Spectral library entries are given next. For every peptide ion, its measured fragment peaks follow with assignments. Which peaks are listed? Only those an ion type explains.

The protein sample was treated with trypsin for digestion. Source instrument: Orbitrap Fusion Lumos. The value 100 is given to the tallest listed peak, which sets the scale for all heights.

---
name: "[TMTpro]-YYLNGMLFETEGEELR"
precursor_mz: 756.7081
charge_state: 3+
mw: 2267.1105
mass: [915.489, 1109.508, 631.340, 744.424, 603.307, 1046.532, 833.398, 962.441, 468.277, 732.351, 1223.598, 120.081, 1018.537, 1222.595, 858.465, 288.202, 417.246, 277.118, 305.216, 360.140, 249.123]
h: [100, 68, 64, 56, 54, 51, 50, 46, 40, 25, 21, 20, 20, 18, 17, 15, 13, 12, 9, 9, 8]
ion: ["b5", "y9", "b2", "b3", "y5", "b6", "y7", "y8", "b1", "y6", "y10+i", "Imm-F", "a6", "y10", "b4", "y2", "y3", "FE internal", "intact tag", "ETE internal", "FE-CO internal"]
Probability: 99%

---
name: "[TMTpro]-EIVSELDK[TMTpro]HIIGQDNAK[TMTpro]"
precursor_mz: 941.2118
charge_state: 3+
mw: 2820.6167
mass: [830.479, 936.504, 887.022, 1049.588, 1090.592, 866.519, 636.399, 943.563, 935.538, 434.256, 451.319, 646.411, 1093.612, 761.950, 547.338, 305.213, 1162.670, 1186.158, 862.477, 1088.613, 751.425, 1150.640, 522.356, 1194.684, 1299.727, 650.367]
h: [100, 77, 73, 57, 56, 50, 50, 47, 43, 42, 40, 31, 29, 27, 26, 23, 21, 17, 17, 17, 16, 15, 13, 12, 11, 8]
ion: ["b9(2+)", "y6", "b10(2+)", "y7", "b7", "y10(2+)", "y3", "b11(2+)", "precursor-NH3(3+)", "b1", "y1", "b3", "b14(2+)", "b8(2+)", "b2", "intact tag", "y8", "b16(2+)", "b5", "y14(2+)", "y4", "b15(2+)", "y2", "y16(2+)", "y9", "y9(2+)"]
Probability: 99%

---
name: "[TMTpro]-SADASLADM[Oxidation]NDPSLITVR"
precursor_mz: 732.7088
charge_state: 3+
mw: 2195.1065
mass: [785.486, 736.378, 718.367, 578.308, 649.346, 375.234, 849.462, 488.317, 920.498, 688.433, 1014.553, 900.514, 1035.525, 831.450, 175.118, 1212.621, 601.401, 708.384, 463.283, 377.111, 821.466, 1283.657, 263.069, 392.245, 492.137, 274.187, 1276.612, 767.477, 1347.652, 334.106, 298.176, 1097.591, 305.213, 280.166, 300.155, 262.085, 1161.589, 621.352, 997.535, 892.504, 201.123, 1411.625]
h: [100, 59, 35, 24, 24, 23, 18, 12, 12, 12, 11, 10, 10, 8, 7, 7, 6, 5, 5, 5, 5, 5, 5, 5, 4, 4, 4, 4, 4, 3, 3, 3, 3, 3, 3, 3, 2, 2, 2, 2, 2, 2]
ion: ["y7", "b5", "b5-H2O", "b3", "b4", "y3", "b6", "y4", "b7", "y6", "y9", "y8", "b8", "b6-H2O", "y1", "y11-CH4SO", "y5", "a5", "b2", "DM[Oxidation]N internal", "a6", "y12-CH4SO", "DM[Oxidation] internal", "b1", "DM[Oxidation]ND internal", "y2", "y11", "y7-H2O", "y12", "ADM[Oxidation] internal", "PSL internal", "y10-CH4SO", "intact tag", "PSL-H2O internal", "LAD internal", "M[Oxidation]N internal", "y10", "a4", "y9-NH3", "a7", "SL internal", "b11"]
Probability: 99%

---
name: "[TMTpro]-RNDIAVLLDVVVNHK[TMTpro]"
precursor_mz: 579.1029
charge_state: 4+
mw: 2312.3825
mass: [657.887, 451.319, 707.422, 543.832, 345.696, 588.378, 487.290, 294.693, 600.374, 305.214, 702.422, 756.955, 437.756, 801.488, 110.071, 1314.766, 575.096, 351.716, 343.202, 685.398, 401.250, 574.850, 1086.658, 973.573, 874.508, 857.482, 900.562]
h: [100, 28, 28, 24, 20, 13, 13, 12, 11, 10, 10, 8, 7, 6, 6, 6, 5, 5, 4, 4, 4, 4, 3, 2, 2, 2, 1]
ion: ["b9(2+)", "y1", "b10(2+)", "b7(2+)", "b3(2+)", "y2", "b6(2+)", "y2(2+)", "b8(2+)", "intact tag", "y3", "b11(2+)", "b5(2+)", "y4", "Imm-H", "b9", "precursor-NH3(4+)+i", "y3(2+)", "y3-NH3(2+)", "y3-NH3", "y4(2+)", "precursor-NH3(4+)", "b7", "b6", "b5", "b5-NH3", "y5"]
Probability: 99%

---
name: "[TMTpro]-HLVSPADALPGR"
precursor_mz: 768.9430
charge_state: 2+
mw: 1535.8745
mass: [513.314, 883.461, 555.356, 305.214, 442.273, 1095.614, 654.426, 982.531, 329.192, 512.792, 312.166, 414.278, 1024.583, 741.463]
h: [100, 43, 40, 40, 37, 37, 35, 32, 26, 23, 22, 19, 18, 14]
ion: ["y5", "y9", "b2", "intact tag", "b1", "b8", "b3", "y10", "y3", "b7(2+)", "y3-NH3", "a1", "b7", "b4"]
Probability: 99%

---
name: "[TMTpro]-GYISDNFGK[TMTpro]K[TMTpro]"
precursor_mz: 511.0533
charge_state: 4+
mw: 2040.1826
mass: [525.299, 470.825, 451.320, 362.236, 638.384, 497.304, 544.359, 120.081, 840.441, 305.214, 442.314, 954.484, 601.382, 610.388, 693.897, 725.418, 702.410, 658.896, 650.381, 230.077, 490.331, 203.066, 317.109]
h: [100, 61, 36, 32, 29, 24, 19, 19, 17, 14, 12, 9, 9, 8, 8, 6, 5, 5, 4, 4, 3, 3, 3]
ion: ["b2", "y3(2+)", "y1", "b1", "b3", "a2", "y4(2+)", "Imm-F", "b5", "intact tag", "y2(2+)", "b6", "y5(2+)", "a3", "y7-NH3(2+)", "b4", "y7(2+)", "y6(2+)", "y6-NH3(2+)", "DN internal", "GK[TMTpro] internal", "SD internal", "SDN internal"]
Probability: 99%